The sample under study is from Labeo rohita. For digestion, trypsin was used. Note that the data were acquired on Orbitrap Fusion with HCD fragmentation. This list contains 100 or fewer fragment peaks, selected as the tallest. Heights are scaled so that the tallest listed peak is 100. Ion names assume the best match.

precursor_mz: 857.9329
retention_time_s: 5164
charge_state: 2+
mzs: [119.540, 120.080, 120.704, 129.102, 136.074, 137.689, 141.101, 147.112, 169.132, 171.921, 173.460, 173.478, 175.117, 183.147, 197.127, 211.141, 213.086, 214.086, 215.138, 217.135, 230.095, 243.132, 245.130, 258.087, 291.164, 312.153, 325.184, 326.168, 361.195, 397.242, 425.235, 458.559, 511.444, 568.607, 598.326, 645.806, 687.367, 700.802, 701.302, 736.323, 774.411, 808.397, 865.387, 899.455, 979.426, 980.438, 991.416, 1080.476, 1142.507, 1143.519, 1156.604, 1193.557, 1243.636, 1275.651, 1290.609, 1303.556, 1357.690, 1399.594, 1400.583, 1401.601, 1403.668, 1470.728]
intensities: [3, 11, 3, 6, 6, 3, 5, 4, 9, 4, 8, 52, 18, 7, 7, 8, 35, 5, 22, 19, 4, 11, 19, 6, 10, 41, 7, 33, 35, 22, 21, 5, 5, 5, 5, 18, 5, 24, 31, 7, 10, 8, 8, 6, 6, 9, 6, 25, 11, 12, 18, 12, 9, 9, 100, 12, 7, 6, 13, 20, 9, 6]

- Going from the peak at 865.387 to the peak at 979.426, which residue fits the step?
  Measured gap 114.039 versus residue mass 114.043: a match to asparagine (N).

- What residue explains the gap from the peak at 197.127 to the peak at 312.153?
  Difference 115.026, in line with aspartate (D) (residue mass 115.027).

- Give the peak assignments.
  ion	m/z
immonium F	120.080
a2	169.132
y1	175.117
internal-LP-CO	183.147
b2	197.127
internal-LP	211.141
internal-PD	213.086
internal-IT	215.138
b3	312.153
internal-PDL	326.168
y2	361.195
a4	397.242
b4	425.235
y10++	645.806
y6	865.387
y7	979.426
y8	1080.476
y9	1193.557
y10	1290.609

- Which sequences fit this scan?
  VPDLPITNFNQDWR (confidence 0.99)

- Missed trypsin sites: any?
  No, none.